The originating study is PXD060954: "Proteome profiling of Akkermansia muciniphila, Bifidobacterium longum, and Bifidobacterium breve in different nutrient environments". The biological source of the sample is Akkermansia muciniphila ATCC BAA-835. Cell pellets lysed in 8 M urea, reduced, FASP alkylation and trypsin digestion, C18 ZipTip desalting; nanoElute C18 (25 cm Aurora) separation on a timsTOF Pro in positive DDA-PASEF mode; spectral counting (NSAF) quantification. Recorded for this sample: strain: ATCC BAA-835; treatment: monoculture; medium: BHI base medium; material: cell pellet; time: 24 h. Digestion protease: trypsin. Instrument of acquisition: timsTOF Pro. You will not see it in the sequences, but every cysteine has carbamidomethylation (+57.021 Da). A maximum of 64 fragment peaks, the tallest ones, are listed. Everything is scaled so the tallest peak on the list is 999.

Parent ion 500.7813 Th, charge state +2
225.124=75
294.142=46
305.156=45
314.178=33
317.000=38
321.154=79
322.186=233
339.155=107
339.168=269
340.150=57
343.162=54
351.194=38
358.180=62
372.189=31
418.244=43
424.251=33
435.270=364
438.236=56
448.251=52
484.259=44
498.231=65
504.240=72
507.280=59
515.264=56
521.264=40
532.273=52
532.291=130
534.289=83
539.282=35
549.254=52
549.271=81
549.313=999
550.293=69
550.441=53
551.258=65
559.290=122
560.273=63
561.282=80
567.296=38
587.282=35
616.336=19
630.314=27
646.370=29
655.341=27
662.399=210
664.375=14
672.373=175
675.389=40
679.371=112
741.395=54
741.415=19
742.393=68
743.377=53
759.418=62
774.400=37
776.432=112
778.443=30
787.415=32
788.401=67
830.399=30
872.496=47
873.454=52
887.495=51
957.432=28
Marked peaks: 322.19: y2; 435.27: y3; 549.31: y4; 662.40: y5; 776.43: y6; 225.12: b2; 339.17: b3; 679.37: b6; 305.16: y2-NH3; 418.24: y3-NH3; 532.29: y4-NH3; 759.42: y6-NH3; 872.50: y7-NH3; 321.15: b3-H2O; 549.27: b5-NH3
Proposed sequence: [-18.0106]-ELNLNLFR (confidence 0.75); alternatively none of these (confidence 0.25)